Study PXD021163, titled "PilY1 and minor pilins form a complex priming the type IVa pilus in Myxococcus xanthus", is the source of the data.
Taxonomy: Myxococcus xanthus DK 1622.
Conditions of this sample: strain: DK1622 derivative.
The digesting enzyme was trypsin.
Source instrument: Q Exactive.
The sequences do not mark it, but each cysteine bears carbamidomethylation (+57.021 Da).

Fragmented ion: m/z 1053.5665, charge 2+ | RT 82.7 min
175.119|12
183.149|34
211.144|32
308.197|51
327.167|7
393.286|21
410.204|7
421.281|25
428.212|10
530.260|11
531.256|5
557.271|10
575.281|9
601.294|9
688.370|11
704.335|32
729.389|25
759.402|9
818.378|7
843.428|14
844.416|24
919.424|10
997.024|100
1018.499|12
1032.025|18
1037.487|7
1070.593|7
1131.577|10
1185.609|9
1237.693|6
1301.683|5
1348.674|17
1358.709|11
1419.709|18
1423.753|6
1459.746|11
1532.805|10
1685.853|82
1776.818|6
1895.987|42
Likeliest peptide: LPPLPETGGLIVTNPPYGDR [low, 50%] / LPPLPETGGLLVTNPPYGDR [low, 50%]
Leucine and isoleucine cannot be told apart here.
Ion assignments, taking the likeliest candidate: {"997.02": "y19(2+)", "1685.85": "y16", "308.20": "b3", "1895.99": "y18", "183.15": "a2", "211.14": "b2", "704.34": "y6", "421.28": "b4", "393.29": "a4", "843.43": "y16(2+)", "1018.50": "y9", "175.12": "y1", "1459.75": "y14", "1358.71": "y13", "1131.58": "y10", "919.42": "y8", "818.38": "y7", "410.20": "internal TNPP", "1301.68": "y12"}